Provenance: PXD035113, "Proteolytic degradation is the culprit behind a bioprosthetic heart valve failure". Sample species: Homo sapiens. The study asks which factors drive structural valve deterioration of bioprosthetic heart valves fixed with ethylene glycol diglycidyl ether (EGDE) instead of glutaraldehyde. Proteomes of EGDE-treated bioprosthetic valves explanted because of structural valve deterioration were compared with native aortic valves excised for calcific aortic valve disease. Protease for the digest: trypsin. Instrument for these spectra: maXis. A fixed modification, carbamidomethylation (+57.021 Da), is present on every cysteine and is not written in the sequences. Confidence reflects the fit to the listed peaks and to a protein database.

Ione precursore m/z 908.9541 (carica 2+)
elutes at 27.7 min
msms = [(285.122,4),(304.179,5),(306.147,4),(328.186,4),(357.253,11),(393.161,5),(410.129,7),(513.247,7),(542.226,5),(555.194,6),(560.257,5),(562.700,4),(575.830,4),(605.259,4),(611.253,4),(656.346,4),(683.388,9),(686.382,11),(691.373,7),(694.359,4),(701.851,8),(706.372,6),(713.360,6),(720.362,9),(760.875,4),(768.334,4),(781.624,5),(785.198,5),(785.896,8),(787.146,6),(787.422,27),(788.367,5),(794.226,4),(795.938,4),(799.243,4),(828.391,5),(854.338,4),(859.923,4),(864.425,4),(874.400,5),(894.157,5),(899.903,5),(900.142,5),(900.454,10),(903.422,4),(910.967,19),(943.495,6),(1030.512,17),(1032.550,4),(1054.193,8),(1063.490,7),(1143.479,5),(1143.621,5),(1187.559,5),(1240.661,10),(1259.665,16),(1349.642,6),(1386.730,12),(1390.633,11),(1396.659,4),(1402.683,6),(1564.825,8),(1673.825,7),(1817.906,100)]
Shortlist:
#1 VFSN[Ammonia-loss]GADLSGVTEEAPLK 0.40
Matched peaks: 357.253: y3 | 542.226: b6-NH3 | 656.346: y13-H2O++ | 686.382: y6 | 785.896: y16++ | 787.422: y7 | 874.400: b9 | 900.454: prec-NH3++ | 943.495: y9 | 1030.512: b11 | 1143.621: y11 | 1240.661: y12-H2O | 1386.730: y14